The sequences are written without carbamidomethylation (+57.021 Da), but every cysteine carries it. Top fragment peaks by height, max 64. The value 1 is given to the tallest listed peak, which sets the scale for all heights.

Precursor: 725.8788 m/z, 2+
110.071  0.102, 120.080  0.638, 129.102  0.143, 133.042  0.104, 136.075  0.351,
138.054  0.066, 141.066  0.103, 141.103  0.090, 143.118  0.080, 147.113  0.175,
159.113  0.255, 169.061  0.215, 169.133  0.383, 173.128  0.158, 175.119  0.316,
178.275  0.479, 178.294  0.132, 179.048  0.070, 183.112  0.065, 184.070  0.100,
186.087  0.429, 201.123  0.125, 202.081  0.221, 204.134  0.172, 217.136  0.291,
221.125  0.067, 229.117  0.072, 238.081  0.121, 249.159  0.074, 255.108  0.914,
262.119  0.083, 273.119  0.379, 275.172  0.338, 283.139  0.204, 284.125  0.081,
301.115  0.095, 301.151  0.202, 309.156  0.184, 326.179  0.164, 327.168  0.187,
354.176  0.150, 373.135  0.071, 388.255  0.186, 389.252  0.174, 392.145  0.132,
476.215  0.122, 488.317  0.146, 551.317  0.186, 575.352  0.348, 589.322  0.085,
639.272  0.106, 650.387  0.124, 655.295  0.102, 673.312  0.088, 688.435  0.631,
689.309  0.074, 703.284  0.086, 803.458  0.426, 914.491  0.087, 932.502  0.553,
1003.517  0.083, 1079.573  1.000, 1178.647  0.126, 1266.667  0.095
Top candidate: ANSVFEDLSVTLR (confident)
Molecular formula: C63H103N17O22
Calculated mass: 1449.7464 Da
Error: -2.3 ppm
Share of listed intensity explained: 57%
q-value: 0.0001
Protein match: Renin receptor (ATP6AP2, O75787)
Residues: 140-152
Observed mass: 1449.743 Da
Stretches of unproven order: A1-N2, T11-L12
Peak identities:
m/z 175.119: y1
m/z 389.252: y3
m/z 488.317: y4
m/z 575.352: y5
m/z 688.435: y6
m/z 803.458: y7
m/z 932.502: y8
m/z 1079.573: y9
m/z 1178.647: y10
m/z 186.087: b2
m/z 273.119: b3
m/z 914.491: y8-H2O
m/z 169.061: b2-NH3
m/z 255.108: b3-H2O
m/z 354.176: b4-H2O
m/z 173.128: internal-LS-CO
m/z 183.112: internal-LS-H2O
m/z 184.070: internal-NS-H2O
m/z 201.123: internal-LS
m/z 202.081: internal-NS
m/z 229.117: internal-DL
m/z 283.139: internal-NSV-H2O
m/z 301.151: internal-NSV
m/z 392.145: internal-FED
m/z 120.080: imm(F)
Probable second peptide in the scan: IM[+15.9949]NGEADAMSLDGGFVYIAGK, charge 3, m/z 725.67; its peaks: y1 147.113, y2 204.134, y3 275.172, y4 388.255, y5 551.317, y6 650.387

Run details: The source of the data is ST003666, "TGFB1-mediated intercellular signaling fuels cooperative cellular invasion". Sample source (organism): Homo sapiens. Protease used: trypsin. Spectra from Thermo Orbitrap Fusion Lumos Tribrid, fragmentation method HCD.